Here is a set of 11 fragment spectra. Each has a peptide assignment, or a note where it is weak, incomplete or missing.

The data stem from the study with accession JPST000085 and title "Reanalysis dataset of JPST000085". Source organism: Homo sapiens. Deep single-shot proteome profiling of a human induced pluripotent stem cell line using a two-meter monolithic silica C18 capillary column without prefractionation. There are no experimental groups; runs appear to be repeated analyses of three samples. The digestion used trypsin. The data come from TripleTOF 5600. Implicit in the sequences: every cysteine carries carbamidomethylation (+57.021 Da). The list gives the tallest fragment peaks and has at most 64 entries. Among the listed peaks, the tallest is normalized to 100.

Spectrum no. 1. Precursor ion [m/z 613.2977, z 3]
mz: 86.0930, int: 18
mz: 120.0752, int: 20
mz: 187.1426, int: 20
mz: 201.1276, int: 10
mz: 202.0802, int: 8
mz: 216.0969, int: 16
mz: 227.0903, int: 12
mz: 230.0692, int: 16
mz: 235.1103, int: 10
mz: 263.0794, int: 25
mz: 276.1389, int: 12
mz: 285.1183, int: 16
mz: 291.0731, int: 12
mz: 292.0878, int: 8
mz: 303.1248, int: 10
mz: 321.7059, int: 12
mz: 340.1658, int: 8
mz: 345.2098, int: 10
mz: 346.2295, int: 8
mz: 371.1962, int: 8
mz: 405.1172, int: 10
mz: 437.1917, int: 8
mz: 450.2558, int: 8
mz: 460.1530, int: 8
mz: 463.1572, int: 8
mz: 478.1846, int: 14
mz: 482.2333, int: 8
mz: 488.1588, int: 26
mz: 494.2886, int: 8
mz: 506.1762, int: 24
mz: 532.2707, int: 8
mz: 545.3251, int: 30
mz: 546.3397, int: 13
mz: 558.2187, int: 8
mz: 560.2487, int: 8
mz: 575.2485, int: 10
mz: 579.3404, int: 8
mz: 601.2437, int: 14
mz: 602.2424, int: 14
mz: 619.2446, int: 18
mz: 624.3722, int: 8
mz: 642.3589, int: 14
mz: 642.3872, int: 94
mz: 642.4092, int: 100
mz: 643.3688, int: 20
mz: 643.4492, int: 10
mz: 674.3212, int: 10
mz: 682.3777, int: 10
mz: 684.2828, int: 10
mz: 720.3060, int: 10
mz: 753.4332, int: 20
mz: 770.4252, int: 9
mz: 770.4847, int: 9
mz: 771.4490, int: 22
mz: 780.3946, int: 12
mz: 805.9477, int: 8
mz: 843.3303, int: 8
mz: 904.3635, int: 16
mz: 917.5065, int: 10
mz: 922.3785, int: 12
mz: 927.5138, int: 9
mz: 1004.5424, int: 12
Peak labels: {"276.1389": "b2", "478.1846": "b4", "558.2187": "b5-NH3", "575.2485": "b5", "674.3212": "b6"}
Top candidate: QFSDPVEHGQRHTATK - fairly high
Modified residues: none; Intensity explained: 6%; Bond coverage: 4 of 15; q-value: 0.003; Protein's organism: Homo sapiens

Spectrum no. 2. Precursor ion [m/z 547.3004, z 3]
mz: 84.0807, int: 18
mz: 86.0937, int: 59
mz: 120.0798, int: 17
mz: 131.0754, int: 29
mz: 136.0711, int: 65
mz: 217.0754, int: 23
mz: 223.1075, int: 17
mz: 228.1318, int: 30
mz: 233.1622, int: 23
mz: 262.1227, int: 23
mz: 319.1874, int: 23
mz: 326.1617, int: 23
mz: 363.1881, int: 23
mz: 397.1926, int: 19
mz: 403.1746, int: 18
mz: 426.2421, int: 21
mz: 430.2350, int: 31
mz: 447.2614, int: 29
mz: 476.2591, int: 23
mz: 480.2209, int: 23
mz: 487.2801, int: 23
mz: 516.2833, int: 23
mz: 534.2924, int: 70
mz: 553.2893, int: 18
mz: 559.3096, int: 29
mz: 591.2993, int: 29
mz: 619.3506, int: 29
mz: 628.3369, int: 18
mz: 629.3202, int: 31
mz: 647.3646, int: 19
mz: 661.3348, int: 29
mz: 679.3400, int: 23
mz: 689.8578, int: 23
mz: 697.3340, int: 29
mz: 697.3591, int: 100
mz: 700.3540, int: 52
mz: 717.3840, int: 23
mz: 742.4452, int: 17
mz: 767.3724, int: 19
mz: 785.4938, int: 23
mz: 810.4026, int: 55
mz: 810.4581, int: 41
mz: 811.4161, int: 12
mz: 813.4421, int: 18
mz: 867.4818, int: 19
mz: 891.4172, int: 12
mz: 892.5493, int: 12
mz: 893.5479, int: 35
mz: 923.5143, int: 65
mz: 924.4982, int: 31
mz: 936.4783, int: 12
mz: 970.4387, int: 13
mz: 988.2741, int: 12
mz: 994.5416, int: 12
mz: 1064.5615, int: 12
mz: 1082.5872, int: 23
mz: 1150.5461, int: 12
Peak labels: {"84.0807": "immonium K-NH3", "86.0937": "immonium L/I", "120.0798": "immonium F", "430.2350": "y4-NH3", "447.2614": "y4", "516.2833": "y5-H2O", "534.2924": "y5", "628.3369": "b6-H2O", "629.3202": "b6-NH3", "679.3400": "y6-H2O", "697.3591": "y6", "700.3540": "b7-NH3", "717.3840": "b7", "813.4421": "b8-NH3", "923.5143": "y8", "994.5416": "y9"}
Top candidate: SALFNLALLYSQTAK - fairly high
Modified residues: none; Intensity explained: 38%; Bond coverage: 5 of 14; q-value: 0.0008; Protein's organism: Homo sapiens

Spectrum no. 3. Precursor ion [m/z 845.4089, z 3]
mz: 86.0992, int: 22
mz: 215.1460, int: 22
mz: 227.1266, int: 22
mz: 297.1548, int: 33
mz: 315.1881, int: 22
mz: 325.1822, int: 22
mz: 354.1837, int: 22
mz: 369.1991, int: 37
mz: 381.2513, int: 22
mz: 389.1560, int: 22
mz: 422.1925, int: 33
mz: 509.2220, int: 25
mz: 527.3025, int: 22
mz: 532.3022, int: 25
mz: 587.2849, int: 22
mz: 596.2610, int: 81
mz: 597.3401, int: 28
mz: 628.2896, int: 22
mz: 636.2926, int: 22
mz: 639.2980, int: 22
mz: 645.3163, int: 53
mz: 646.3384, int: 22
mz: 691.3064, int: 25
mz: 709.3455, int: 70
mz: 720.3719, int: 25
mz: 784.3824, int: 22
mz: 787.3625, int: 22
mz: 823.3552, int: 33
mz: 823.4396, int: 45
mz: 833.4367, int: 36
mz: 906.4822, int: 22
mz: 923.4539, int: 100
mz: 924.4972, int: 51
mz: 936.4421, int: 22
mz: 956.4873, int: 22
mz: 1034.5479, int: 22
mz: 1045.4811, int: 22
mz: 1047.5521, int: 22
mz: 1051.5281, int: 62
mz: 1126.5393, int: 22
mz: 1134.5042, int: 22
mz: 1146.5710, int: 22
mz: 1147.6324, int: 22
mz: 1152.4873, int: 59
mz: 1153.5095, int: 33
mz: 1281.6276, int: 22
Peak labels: {"86.0992": "immonium L/I", "422.1925": "y3", "509.2220": "y4", "596.2610": "y5", "628.2896": "b6-NH3", "645.3163": "b6", "691.3064": "y6-H2O", "709.3455": "y6", "923.4539": "y8", "936.4421": "b9", "1045.4811": "y19-NH3^2", "1051.5281": "y9", "1134.5042": "b11-H2O", "1146.5710": "y10-H2O", "1152.4873": "b11"}
Top candidate: LNLSGCSGFSEFALQTLLSSCSR - low

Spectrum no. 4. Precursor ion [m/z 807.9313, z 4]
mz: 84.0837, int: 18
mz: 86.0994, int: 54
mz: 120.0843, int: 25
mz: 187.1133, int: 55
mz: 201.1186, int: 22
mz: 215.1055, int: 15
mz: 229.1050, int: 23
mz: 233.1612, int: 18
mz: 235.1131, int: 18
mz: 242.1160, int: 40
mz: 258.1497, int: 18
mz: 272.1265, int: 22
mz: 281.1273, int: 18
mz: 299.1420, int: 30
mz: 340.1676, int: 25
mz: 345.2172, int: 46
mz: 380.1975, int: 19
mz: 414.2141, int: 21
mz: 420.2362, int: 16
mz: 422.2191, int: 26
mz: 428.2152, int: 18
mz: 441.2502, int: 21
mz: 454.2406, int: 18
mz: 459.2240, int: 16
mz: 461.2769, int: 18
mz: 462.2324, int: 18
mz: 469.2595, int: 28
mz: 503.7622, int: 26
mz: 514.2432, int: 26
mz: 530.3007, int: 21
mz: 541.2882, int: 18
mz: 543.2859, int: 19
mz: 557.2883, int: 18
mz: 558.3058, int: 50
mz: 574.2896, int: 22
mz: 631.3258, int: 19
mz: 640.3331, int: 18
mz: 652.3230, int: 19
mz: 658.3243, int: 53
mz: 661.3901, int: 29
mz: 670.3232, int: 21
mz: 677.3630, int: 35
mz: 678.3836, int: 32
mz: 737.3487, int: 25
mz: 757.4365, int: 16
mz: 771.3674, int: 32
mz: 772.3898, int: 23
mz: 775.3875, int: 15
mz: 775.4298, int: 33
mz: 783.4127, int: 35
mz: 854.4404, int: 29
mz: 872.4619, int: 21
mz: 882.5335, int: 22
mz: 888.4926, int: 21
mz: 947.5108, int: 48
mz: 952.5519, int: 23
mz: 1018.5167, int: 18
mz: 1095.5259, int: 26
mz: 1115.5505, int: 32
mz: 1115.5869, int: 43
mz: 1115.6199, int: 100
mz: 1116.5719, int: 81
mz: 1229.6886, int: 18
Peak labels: {"86.0994": "immonium L/I", "120.0843": "immonium F", "187.1133": "a2", "215.1055": "b2", "258.1497": "GSL internal", "272.1265": "b3", "340.1676": "PAGN internal", "345.2172": "y3", "530.3007": "y5", "558.3058": "y11^2", "658.3243": "b7-H2O", "677.3630": "y6", "775.3875": "b8", "872.4619": "y8-H2O", "888.4926": "b9", "947.5108": "y9", "1018.5167": "y10", "1115.5869": "y11"}
Top candidate: DVGFGSLVIPGGSVASNLATSALPAGNVFNAPTK - fairly high
Modified residues: none; Intensity explained: 33%; Bond coverage: 10 of 33; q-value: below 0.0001; Protein's organism: Homo sapiens

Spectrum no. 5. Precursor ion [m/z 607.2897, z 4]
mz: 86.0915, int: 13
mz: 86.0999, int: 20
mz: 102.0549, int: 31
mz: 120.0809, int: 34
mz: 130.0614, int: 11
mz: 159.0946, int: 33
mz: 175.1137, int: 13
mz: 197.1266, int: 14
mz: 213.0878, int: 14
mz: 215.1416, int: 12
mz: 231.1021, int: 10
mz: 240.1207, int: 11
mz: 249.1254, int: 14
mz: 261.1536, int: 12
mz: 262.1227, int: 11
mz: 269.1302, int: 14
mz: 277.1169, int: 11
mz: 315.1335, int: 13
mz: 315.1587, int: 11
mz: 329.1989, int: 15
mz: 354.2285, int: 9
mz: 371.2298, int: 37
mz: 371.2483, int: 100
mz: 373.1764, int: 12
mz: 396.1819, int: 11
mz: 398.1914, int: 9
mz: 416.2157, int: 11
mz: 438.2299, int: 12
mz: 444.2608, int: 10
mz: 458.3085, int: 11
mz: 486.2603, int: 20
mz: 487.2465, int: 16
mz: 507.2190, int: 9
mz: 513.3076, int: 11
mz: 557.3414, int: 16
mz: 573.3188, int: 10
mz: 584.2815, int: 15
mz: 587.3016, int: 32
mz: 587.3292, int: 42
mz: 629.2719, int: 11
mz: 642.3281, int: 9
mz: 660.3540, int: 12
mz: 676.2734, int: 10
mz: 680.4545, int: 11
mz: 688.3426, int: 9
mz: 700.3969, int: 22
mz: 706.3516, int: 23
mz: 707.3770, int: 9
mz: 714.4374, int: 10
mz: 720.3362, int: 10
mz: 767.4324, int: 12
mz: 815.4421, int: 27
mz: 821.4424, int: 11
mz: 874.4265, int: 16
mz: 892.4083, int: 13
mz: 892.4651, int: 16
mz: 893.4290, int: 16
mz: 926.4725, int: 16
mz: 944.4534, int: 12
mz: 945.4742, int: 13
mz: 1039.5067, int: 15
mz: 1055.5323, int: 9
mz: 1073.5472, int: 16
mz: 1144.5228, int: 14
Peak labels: {"102.0549": "immonium E", "120.0809": "immonium F", "159.0946": "immonium W", "486.2603": "y4", "688.3426": "b7-H2O", "700.3969": "y6", "706.3516": "b7", "874.4265": "b8-H2O", "926.4725": "y8-H2O", "944.4534": "y8", "1039.5067": "b9"}
Top candidate: KASAFNSWFENAEEDLTDPVR - fairly high
Modified residues: none; Intensity explained: 22%; Bond coverage: 5 of 20; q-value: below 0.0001; Protein's organism: Homo sapiens

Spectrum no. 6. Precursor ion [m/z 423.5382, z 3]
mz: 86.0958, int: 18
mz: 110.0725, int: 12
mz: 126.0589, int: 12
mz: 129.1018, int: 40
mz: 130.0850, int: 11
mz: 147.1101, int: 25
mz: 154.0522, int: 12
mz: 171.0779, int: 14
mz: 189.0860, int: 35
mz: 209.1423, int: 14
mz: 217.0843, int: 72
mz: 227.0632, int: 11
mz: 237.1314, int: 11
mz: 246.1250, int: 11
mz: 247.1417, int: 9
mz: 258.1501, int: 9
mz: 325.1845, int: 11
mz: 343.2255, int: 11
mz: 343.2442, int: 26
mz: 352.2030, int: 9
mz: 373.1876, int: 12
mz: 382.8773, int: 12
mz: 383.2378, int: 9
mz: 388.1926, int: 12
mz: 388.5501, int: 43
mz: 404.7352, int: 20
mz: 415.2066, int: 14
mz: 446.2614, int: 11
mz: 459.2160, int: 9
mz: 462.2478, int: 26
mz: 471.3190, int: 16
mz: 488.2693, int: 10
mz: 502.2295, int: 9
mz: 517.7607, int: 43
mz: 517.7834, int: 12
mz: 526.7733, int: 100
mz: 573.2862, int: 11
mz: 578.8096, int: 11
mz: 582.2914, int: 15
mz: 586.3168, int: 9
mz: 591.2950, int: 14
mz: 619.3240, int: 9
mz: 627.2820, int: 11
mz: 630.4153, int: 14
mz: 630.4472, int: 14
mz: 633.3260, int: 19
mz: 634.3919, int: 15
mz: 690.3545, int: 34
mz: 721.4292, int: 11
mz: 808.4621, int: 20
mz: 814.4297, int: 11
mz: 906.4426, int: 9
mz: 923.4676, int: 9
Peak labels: {"129.1018": "y1-H2O", "130.0850": "y1-NH3", "147.1101": "y1", "189.0860": "a2", "217.0843": "b2", "404.7352": "y7^2", "462.2478": "y8^2", "517.7607": "y9-H2O^2", "526.7733": "y9^2", "582.2914": "y10-H2O^2", "591.2950": "y10^2", "634.3919": "y5", "721.4292": "y6", "808.4621": "y7", "906.4426": "y8-NH3", "923.4676": "y8"}
Top candidate: SEEDSSYKPVK - high
Modified residues: none; Intensity explained: 48%; Bond coverage: 7 of 10; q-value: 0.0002; Protein's organism: Homo sapiens

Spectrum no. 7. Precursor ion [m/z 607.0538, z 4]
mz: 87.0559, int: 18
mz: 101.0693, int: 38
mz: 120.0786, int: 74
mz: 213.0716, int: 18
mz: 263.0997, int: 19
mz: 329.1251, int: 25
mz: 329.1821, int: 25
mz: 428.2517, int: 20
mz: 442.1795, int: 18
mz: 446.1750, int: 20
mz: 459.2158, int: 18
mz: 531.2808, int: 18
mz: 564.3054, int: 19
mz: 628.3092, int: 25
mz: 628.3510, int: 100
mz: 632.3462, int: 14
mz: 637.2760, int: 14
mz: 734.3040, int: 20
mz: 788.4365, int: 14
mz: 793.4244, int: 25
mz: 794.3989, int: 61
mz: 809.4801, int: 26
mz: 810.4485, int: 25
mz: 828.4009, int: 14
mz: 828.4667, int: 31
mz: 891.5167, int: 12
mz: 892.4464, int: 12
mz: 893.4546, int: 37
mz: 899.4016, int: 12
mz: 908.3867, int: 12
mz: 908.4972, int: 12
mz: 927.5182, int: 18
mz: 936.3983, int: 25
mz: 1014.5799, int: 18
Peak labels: {"87.0559": "immonium N", "120.0786": "immonium F", "329.1821": "b3", "531.2808": "y4", "628.3510": "y5", "810.4485": "y7-H2O", "828.4667": "y7", "927.5182": "y8"}
Top candidate: TLNPVFDQSFDFSVSLPEVQR - fairly high
Modified residues: none; Intensity explained: 36%; Bond coverage: 5 of 20; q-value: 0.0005; Protein's organism: Homo sapiens

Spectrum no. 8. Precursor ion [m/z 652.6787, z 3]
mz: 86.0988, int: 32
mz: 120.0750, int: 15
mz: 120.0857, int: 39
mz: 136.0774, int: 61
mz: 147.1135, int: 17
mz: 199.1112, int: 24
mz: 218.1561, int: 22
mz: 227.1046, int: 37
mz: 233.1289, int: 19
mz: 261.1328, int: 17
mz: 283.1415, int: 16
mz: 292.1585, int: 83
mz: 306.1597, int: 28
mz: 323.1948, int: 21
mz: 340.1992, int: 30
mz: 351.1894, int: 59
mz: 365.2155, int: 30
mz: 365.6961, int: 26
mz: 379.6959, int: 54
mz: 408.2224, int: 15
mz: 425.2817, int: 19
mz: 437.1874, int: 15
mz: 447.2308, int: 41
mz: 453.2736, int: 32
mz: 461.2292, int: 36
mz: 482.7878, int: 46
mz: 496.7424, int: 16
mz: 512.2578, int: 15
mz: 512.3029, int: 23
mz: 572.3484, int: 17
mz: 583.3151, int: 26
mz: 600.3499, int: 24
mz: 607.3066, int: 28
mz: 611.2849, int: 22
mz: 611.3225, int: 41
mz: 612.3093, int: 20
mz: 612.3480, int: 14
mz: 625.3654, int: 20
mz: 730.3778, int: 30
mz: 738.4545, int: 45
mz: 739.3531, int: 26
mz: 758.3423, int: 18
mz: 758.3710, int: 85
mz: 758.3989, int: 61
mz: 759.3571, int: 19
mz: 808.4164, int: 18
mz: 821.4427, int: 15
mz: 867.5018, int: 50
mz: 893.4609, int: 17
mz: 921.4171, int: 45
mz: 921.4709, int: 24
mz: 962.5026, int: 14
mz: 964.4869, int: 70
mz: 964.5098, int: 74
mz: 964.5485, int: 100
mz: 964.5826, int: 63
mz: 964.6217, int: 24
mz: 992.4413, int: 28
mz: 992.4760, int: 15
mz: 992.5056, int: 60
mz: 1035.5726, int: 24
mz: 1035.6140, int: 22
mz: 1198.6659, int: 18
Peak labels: {"86.0988": "immonium L/I", "136.0774": "immonium Y", "147.1135": "y1", "379.6959": "y6^2", "461.2292": "y7^2", "758.3710": "y6", "921.4171": "y7", "1035.5726": "b10", "1198.6659": "b11"}
Top candidate: QDPGLGLQLIYYSFDVK - low

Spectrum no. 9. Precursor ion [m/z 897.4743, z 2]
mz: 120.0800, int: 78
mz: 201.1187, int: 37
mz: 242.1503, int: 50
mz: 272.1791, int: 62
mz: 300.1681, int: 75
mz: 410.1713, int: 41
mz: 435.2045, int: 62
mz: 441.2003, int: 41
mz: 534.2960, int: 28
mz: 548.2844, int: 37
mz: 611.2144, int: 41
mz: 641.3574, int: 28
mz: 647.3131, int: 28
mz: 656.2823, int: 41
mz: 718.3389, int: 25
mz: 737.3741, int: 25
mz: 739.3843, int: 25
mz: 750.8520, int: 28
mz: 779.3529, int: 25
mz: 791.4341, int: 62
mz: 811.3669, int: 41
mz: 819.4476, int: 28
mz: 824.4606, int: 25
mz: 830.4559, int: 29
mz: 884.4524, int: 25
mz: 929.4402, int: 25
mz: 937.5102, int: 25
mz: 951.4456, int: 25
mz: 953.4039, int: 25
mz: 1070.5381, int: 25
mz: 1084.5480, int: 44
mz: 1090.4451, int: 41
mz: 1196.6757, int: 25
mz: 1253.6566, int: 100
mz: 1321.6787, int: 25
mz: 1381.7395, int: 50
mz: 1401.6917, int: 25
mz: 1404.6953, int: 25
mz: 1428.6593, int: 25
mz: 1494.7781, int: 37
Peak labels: {"120.0800": "immonium F", "272.1791": "a2", "300.1681": "b2", "435.2045": "y3", "548.2844": "y4", "739.3843": "y13-NH3^2", "1253.6566": "y11", "1381.7395": "y12", "1494.7781": "y13"}
Top candidate: WLLQGIFSTTVLCQK - fairly high
Modified residues: only the fixed ones; Intensity explained: 35%; Bond coverage: 5 of 14; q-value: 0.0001; Protein's organism: Homo sapiens

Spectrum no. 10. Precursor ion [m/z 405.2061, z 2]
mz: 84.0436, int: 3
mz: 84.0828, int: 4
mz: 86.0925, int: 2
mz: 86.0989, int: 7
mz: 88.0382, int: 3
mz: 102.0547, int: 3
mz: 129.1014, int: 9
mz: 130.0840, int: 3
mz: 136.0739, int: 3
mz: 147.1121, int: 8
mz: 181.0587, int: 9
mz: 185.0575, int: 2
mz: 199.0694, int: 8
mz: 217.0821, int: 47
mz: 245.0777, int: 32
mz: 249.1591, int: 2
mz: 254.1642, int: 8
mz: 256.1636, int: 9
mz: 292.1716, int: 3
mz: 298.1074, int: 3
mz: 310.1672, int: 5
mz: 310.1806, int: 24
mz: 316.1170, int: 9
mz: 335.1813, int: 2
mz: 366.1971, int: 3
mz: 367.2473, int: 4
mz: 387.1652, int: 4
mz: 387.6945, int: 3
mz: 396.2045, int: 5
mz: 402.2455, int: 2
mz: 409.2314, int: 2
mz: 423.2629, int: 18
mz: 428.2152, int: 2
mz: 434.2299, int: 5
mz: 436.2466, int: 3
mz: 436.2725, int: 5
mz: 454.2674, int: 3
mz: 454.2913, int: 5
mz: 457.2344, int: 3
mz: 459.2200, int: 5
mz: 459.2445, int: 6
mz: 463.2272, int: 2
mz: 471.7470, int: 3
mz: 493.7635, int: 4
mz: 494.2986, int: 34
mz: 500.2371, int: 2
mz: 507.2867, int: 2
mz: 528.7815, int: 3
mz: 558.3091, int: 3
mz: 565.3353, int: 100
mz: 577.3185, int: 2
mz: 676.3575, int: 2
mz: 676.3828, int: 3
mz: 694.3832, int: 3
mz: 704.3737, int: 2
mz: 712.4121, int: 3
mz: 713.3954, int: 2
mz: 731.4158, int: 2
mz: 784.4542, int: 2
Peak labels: {"84.0436": "immonium E-H2O", "86.0989": "immonium L/I", "88.0382": "a1", "102.0547": "immonium E", "129.1014": "y1-H2O", "130.0840": "y1-NH3", "136.0739": "immonium Y", "147.1121": "y1", "217.0821": "a2", "245.0777": "b2", "298.1074": "b3-H2O", "310.1806": "y2", "316.1170": "b3", "396.2045": "precursor-H2O^2", "423.2629": "y3", "494.2986": "y4", "500.2371": "b5", "565.3353": "y5", "694.3832": "y6"}
Top candidate: DEAALYK - high
Modified residues: none; Intensity explained: 69%; Bond coverage: 6 of 6; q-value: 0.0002; Protein's organism: Homo sapiens

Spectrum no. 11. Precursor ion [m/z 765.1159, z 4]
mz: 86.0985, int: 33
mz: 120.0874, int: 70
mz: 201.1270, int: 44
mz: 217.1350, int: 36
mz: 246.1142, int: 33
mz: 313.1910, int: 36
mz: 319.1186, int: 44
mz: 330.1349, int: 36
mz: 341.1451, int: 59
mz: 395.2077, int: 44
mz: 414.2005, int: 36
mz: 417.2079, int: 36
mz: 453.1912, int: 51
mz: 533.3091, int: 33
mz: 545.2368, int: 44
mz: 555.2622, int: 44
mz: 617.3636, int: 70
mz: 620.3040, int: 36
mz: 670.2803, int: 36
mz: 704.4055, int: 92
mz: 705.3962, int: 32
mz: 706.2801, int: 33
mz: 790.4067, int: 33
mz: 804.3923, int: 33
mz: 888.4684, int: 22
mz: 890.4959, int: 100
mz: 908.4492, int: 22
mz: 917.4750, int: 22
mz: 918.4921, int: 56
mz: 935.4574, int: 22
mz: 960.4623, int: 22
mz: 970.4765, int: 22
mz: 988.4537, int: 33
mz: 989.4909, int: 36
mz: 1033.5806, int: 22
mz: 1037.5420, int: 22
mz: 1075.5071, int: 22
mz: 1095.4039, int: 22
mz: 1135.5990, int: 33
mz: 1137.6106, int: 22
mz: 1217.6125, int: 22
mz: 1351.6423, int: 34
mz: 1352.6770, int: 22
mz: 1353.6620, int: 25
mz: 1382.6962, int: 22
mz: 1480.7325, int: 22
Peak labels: {"86.0985": "immonium L/I", "201.1270": "y2-NH3", "617.3636": "y6", "704.4055": "y7", "917.4750": "b8", "970.4765": "b9-H2O", "1037.5420": "y9", "1351.6423": "b12", "1480.7325": "y13"}
Top candidate: IPFSACLQAFSEPENVDDFWSSALQAK - low